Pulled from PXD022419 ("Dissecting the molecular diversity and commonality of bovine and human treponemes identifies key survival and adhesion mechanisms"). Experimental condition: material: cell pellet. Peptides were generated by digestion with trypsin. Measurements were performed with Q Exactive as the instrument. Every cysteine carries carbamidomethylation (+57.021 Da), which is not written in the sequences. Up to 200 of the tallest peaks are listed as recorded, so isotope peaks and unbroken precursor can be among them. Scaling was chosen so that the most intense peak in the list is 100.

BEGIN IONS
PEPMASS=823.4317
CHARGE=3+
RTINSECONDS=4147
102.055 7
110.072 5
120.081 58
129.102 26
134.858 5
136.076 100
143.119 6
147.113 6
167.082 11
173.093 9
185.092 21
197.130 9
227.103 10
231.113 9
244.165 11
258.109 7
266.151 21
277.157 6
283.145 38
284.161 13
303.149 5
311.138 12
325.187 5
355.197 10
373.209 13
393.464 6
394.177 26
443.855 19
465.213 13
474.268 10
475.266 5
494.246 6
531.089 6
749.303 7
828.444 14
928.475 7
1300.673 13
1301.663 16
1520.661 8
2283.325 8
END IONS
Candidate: YFTAIPSVFAAPVFEPEKTPEK 0.60
Interpreted peaks: Imm-E (102.055); Imm-F (120.081); y1-H2O (129.102); Imm-Y (136.076); y1 (147.113); PS-H2O internal (167.082); TA internal (173.093); PS internal (185.092); PV internal (197.130); EP internal (227.103); PSV-H2O internal (266.151); a2 (283.145); PSV internal (284.161); b2 (311.138); y3-H2O (355.197); y3 (373.209); b3-H2O (394.177); b4-H2O (465.213); y7 (828.444); y17-NH3^2 (928.475); y11 (1300.673)